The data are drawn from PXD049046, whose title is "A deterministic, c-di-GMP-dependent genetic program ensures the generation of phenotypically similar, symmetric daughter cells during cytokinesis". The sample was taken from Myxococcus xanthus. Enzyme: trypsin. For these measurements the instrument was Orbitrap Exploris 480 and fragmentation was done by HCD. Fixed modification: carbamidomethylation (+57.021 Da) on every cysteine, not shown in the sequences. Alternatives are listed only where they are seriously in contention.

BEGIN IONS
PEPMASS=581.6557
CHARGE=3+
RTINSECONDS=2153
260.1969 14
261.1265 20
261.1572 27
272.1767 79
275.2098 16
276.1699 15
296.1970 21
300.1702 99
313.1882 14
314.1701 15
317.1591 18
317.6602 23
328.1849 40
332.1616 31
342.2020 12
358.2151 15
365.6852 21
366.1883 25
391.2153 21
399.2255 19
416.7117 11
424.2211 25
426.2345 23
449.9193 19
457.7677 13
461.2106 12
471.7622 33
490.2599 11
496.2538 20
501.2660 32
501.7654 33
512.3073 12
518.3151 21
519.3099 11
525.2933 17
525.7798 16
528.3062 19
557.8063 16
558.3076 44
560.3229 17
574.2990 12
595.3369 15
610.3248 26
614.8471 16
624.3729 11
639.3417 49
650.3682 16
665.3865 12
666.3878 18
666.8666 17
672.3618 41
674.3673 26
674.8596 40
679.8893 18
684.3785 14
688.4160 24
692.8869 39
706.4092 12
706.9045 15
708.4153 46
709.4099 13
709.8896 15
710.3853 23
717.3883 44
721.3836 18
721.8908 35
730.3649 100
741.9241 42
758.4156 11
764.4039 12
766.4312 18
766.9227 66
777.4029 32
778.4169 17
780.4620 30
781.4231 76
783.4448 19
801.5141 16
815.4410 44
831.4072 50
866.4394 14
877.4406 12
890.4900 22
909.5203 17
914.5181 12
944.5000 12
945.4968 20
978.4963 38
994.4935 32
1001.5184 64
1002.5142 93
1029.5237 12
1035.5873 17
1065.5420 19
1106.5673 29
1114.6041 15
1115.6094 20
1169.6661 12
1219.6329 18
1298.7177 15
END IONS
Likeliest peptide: IM[Oxidation]ALELFKPFIYNK - 0.99
Mods: oxidation on M2
Molecular formula: C85H131N17O20S
Calculated mass: 1741.9477 Da
Precursor mass error: -1.4 ppm
Bonds covered: 10 of 13
From protein: DNA-directed RNA polymerase subunit beta' (rpoC, Q1D7U2)
Residues: 372-385
Species: Myxococcus xanthus
Neutral mass: 1741.945 Da
Peak identities: 261.16 = y2, 424.22 = y3, 684.38 = y5, 781.42 = y6, 391.22 = y6^2+, 909.52 = y7, 1169.67 = y9, 1298.72 = y10, 706.41 = y11^2+, 741.92 = y12^2+, 815.44 = y13^2+, 261.13 = b2, 332.16 = b3, 574.30 = b5, 764.40 = y6-NH3, 783.44 = y13-CH4SO^2+, 945.50 = b8-NH3, 560.32 = parent-CH4SO^3+, 706.90 = y11^2+ iso1
Likely interfering peptide: LWVDLLGLTPHGTYR/3 at m/z 580.99, with 300.17 = b2, 496.25 = y4, 730.36 = y6, 831.41 = y7, 944.50 = y8, 1001.52 = y9, 1114.60 = y10